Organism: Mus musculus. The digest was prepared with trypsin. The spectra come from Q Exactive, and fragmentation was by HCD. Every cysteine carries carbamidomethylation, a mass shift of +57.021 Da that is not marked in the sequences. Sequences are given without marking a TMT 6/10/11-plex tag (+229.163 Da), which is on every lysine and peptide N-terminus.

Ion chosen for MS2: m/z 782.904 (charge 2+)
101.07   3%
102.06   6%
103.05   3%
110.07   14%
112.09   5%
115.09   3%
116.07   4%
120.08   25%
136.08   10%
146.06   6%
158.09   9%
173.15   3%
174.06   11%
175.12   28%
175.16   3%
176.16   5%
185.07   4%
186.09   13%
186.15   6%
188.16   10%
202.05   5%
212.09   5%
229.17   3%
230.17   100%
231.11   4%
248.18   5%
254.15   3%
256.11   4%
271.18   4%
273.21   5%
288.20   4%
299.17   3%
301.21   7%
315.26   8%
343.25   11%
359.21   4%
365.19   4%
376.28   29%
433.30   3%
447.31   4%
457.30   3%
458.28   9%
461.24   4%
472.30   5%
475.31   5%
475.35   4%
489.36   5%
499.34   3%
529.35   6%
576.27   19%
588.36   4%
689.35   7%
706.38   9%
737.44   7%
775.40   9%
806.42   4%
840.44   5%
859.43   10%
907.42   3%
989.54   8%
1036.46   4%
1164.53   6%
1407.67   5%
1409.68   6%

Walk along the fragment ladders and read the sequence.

The neutral mass is 1563.793 Da for the 2+ precursor at m/z 782.904.

y series, C-terminal end first, starting from the mass of water plus a proton (19.018):
y1 175.12: +156.10 = R
y2 288.20: +113.08 = L/I
y4 529.35: +241.15 = a mass that would fit L/I + Q
y(n) 989.54: +460.19 = a stretch that the mass alone does not identify
From the end of the y ladder to the whole peptide (MH+): 575.26 = a mass that would fit C(+57.02) + W, after taking off the terminal +229.16

b ladder, starting at 1.007 for a proton, read from the N-terminus:
b1 301.21: +300.20 = A with the terminal +229.16
b2 461.24: +160.03 = C(+57.02)
b3 576.27: +115.03 = D
b4 689.35: +113.08 = L/I
b(n) 907.42: +218.07 = a mass that would fit A + M(+15.99), or M + S
b(n) 1036.46: +129.04 = E
b(n) 1164.53: +128.07 = Q
Remainder from the last b ion to MH+ minus water: 382.26 = a stretch that the mass alone does not identify

Given the precursor mass, the b ion at 1164.53 and the y ion at 288.20 break bonds that are 113.08 apart: L/I

These steps get as far as ACDL{218.07}EQLLR, leaving the gaps open. Read L as L or I.

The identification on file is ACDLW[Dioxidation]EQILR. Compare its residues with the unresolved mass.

218.07 Da is W[Dioxidation], whose residues add up to 218.069.
The whole peptide comes to 1563.792 Da, against 1563.793 measured.

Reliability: 90%
Peak labels: 101.07 Imm-Q | 102.06 Imm-E | 112.09 Imm-R-NH3 | 158.09 y(1)-NH3 | 175.12 y(1) | 230.17 tag ion | 271.18 y(2)-NH3 | 273.21 a(1) | 288.20 y(2) | 301.21 b(1) | 461.24 b(2) | 529.35 y(4) | 576.27 b(3) | 689.35 b(4) | 859.43 y(6)-NH3 | 907.42 b(5) | 989.54 y(7) | 1036.46 b(6) | 1164.53 b(7)